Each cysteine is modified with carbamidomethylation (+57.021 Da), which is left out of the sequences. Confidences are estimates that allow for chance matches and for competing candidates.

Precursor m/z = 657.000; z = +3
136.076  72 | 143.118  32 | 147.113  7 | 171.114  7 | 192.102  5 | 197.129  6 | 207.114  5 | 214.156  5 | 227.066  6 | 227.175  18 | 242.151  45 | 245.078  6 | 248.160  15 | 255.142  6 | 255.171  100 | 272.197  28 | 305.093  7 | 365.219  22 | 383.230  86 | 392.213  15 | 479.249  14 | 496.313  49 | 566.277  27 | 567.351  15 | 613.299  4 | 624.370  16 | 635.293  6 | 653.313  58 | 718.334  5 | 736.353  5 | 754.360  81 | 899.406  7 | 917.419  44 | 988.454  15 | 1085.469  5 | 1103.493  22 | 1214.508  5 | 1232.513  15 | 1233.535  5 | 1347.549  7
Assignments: y1 +K (147.113); y2 +T (248.160); y4 +GS (392.213); y5 +S (479.249); y6 +S (566.277); y7 +S (653.313); y8 +T (754.360); y9 +Y (917.419); y10 +A (988.454); y11 +D (1103.493); y12 +E (1232.513); b2 +(+27.99)-LL (255.171); b3 +Q (383.230); b4 +L (496.313); b5 +A (567.351); b6 +G (624.370); y7-H2O (635.293); y8-H2O (736.353); y9-H2O (899.406); y11-H2O (1085.469); y12-H2O (1214.508); b3-H2O (365.219); a2 (227.175); internal-GI-CO (143.118); internal-GI (171.114); internal-LQ-CO (214.156); internal-ED-H2O (227.066); internal-LQ (242.151); internal-ED (245.078); imm. Y (136.076)
Likeliest peptide: (+27.99)-LLQLAGIEDAYTSSSGSTK (prob. 0.85) or another sequence or form (prob. 0.15)
Modified residues: formylation on the N-terminus
Molecular formula: C84H137N21O33
Explained intensity: 91%
Bonds covered: 16 of 18
Observed mass: 1967.978 Da
Residues the ladder does not order: L1-L2, G16-S17

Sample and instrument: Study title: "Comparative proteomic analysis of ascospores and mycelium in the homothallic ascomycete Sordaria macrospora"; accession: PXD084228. The biological source of the sample is Sordaria macrospora. Experimental condition: genotype: wild type; medium: SWG medium. Enzyme: trypsin. Instrument: Q Exactive HF; fragmentation: HCD.